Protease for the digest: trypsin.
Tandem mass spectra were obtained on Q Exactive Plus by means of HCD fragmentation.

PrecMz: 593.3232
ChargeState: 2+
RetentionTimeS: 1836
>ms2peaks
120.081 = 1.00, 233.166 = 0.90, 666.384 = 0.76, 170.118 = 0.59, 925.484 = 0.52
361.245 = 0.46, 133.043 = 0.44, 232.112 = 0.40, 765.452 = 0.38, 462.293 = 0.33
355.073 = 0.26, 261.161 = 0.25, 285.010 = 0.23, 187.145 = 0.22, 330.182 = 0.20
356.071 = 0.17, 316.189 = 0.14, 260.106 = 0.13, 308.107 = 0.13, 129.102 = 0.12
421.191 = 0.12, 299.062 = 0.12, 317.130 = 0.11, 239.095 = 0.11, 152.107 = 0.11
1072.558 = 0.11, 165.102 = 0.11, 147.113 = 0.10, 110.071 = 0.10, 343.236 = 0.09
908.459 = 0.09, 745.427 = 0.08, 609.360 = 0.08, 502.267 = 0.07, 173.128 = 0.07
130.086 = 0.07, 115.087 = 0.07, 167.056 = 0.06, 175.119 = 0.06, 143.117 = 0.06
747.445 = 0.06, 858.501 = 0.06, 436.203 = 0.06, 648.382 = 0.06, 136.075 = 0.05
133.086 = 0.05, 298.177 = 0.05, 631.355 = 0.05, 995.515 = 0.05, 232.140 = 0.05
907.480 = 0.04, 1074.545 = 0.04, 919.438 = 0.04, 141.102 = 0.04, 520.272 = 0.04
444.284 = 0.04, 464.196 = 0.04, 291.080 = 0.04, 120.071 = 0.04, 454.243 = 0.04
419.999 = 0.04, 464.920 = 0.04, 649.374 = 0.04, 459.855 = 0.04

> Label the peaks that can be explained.
147.113: y1, 361.245: y2, 462.293: y3, 609.360: y4, 666.384: y5, 765.452: y6, 925.484: y7, 1072.558: y8, 261.161: b2, 421.191: b3, 520.272: b8^2+, 129.102: y1-18, 130.086: y1-17, 343.236: y2-18, 444.284: y3-18, 747.445: y6-18, 907.480: y7-18, 908.459: y7-17, 454.243: y7-18^2+, 233.166: a2, 232.112: int C[Carbamidomethyl]V-28, 260.106: int C[Carbamidomethyl]V, 298.177: int TK[hydroxyisobutyryl]-18, 308.107: int FC[Carbamidomethyl], 316.189: int TK[hydroxyisobutyryl], 317.130: int C[Carbamidomethyl]VG, 464.196: int FC[Carbamidomethyl]VG, 120.081: imm. F, 133.043: imm. C(cam)

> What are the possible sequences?
LFC[Carbamidomethyl]VGFTK[hydroxyisobutyryl]K (90%)

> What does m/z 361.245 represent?
That's y2 at m/z 361.245, in other words the last 2 residues (KK), charge 1+.